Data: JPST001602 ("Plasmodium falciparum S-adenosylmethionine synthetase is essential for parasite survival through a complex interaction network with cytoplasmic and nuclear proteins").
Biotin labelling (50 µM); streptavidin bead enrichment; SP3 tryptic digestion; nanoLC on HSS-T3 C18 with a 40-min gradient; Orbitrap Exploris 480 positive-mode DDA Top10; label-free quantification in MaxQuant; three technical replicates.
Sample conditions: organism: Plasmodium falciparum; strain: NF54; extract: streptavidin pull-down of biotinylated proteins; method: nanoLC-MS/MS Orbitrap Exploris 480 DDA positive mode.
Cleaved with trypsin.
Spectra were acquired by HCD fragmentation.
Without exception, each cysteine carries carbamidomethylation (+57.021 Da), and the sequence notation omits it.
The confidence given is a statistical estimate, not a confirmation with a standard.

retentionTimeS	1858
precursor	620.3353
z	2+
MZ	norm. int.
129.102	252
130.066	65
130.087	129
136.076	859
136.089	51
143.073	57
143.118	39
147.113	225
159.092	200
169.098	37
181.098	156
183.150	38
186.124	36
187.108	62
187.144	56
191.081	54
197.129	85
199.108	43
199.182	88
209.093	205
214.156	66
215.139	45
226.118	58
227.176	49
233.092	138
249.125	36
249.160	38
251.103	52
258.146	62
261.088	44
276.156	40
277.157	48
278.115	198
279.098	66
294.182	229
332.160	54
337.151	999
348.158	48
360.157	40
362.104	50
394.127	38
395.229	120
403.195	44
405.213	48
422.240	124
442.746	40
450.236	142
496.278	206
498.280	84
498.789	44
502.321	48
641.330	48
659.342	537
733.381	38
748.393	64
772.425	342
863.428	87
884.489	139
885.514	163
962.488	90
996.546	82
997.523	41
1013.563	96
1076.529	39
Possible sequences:
1. EPQLIYTTFK - 99%
Mods: none
Elemental formula: C59H90N12O17
Theoretical neutral mass: 1238.6547 Da
Mass error: +1.1 ppm
Explained intensity: 65%
Observed mass: 1238.656 Da
Peaks accounted for: 337.151 b3-H2O, 136.076 imm(Y), 659.342 y5, 772.425 y6, 129.102 y1-H2O, 294.182 y2, 147.113 y1, 496.278 y4, 209.093 b2-H2O, 885.514 y7, 450.236 b4-H2O, 130.087 y1-NH3, 395.229 y3, 1013.563 y8, 199.182 internal-LI-CO, 498.280 y8-H2O++, 996.546 y8-NH3, 226.118 internal-PQ, 227.176 internal-LI, 277.157 y2-NH3, 641.330 y5-H2O, 199.108 a2, 1076.529 b9-NH3, 249.125 internal-TF